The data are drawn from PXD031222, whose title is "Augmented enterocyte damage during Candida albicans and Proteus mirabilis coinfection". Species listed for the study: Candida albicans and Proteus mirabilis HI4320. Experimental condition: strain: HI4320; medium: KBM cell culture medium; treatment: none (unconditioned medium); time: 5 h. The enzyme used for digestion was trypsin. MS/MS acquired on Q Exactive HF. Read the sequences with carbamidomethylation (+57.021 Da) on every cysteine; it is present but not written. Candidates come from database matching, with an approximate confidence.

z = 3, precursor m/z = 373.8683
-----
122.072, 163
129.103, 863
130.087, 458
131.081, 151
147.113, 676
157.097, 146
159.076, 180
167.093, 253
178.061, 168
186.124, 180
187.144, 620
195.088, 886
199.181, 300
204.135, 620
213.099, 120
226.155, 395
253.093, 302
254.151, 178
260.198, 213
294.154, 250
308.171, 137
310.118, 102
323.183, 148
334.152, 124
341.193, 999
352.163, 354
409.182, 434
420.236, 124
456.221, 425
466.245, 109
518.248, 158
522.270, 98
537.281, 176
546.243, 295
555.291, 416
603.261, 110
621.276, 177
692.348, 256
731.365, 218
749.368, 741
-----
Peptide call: VGTIGHVDHGK
ID confidence: 99%
Chemical formula: C48H78N16O15; Intensity explained: 73%; Protein match: Elongation factor Tu (tufB, B4F1I0); Residues: 15-25; Organism: Proteus mirabilis; Peptide ends: one end was not made by the enzyme
Marked peaks: 129.103: a2; 130.087: y1-NH3; 131.081: int GT-CO; 147.113: y1; 157.097: b2; 159.076: int GT; 167.093: int GH-CO; 186.124: y2-H2O; 195.088: int GH; 204.135: y2; 253.093: int DH; 294.154: int GHV; 308.171: int IGH; 323.183: y3-H2O; 341.193: y3; 352.163: int HVD; 409.182: int GHVD; 456.221: y4; 537.281: y5-H2O; 555.291: y5; 692.348: y6; 731.365: y7-H2O; 749.368: y7